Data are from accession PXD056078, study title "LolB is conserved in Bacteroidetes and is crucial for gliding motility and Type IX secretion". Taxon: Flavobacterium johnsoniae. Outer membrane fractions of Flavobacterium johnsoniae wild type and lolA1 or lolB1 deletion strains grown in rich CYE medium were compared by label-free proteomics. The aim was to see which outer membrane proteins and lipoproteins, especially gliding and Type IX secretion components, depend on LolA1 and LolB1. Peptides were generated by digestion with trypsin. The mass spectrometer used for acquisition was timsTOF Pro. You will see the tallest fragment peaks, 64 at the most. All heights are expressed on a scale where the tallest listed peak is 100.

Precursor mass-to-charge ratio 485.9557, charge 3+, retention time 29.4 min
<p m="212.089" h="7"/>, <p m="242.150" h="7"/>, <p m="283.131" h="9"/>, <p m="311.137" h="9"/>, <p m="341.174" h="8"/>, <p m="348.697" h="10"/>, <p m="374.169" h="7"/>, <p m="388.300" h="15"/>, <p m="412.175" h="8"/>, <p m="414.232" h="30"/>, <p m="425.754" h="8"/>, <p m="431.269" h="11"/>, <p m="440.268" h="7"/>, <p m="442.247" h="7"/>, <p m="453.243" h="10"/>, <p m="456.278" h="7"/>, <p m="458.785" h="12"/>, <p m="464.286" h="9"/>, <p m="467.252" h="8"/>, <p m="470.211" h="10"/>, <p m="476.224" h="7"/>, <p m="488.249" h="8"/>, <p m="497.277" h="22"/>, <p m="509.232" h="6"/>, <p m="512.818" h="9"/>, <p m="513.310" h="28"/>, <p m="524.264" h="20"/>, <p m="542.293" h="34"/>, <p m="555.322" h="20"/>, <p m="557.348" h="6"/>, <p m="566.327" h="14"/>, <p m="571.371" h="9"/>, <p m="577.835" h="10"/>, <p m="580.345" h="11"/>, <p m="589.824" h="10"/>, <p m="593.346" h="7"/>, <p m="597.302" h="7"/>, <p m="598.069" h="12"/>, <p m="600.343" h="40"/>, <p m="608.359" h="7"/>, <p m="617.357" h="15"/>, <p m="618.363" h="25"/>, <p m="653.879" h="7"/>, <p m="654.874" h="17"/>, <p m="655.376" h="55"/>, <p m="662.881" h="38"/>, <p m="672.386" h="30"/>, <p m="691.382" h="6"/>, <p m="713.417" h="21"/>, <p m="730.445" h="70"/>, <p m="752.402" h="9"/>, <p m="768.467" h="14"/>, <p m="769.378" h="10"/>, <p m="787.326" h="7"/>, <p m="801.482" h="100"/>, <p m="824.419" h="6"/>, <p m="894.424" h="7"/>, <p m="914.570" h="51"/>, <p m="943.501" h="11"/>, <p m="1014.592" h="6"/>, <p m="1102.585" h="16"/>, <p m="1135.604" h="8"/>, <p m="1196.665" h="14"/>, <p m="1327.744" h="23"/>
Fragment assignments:
mz,ion
617.357,y5
730.445,y6
801.482,y7
914.570,y8
242.150,b2
414.232,b4
542.293,b5
655.376,b6
1196.665,b11
713.417,y6-NH3
662.881,y12-H2O 2+
589.824,b11-H2O 2+
Likeliest peptide: IQATQLALNDKLK (very high)
Modifications: none | Chemical formula: C64H114N18O20 | Backbone bonds with an ion: 7 of 12 | Protein: Iron complex outermembrane recepter protein (SAMN05444388_101738, A0A1M5H7Y5) | Species: Flavobacterium johnsoniae | Order not shown by the fragments: I1-Q2, A3-T4, N9-K11, L12-K13